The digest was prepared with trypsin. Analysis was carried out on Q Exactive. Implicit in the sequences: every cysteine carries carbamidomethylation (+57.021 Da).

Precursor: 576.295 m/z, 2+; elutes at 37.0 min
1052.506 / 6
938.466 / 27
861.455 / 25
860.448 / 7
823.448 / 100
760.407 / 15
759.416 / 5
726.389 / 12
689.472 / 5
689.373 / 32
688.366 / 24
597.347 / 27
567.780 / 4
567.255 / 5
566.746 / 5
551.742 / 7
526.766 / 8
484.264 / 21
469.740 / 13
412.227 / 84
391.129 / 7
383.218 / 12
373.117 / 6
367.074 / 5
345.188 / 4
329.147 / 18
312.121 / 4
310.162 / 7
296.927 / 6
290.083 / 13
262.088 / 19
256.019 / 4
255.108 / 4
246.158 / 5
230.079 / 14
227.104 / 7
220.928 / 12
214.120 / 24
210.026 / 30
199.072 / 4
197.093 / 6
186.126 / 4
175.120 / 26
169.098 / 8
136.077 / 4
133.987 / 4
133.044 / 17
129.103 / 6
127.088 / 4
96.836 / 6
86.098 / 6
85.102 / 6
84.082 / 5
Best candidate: VNDPELTHAR
Reliability: 99%
Lower-ranked matches: none found
Mods: none; Calculated mass: 1150.5731 Da; Precursor neutral mass: 1150.575 Da; Order not fixed by the main ion series: none
Explained peaks:
175.120,y1 +R
246.158,y2 +A
383.218,y3 +H
484.264,y4 +T
597.347,y5 +L
726.389,y6 +E
823.448,y7 +P
412.227,y7^2
938.466,y8 +D
469.740,y8^2
1052.506,y9 +N
526.766,y9^2
214.120,b2 +VN
329.147,b3 +D
197.093,b2-NH3
312.121,b3-NH3
186.126,a2
567.780,precursor-NH3^2
227.104,internal-PE
230.079,internal-ND
86.098,Imm-L/I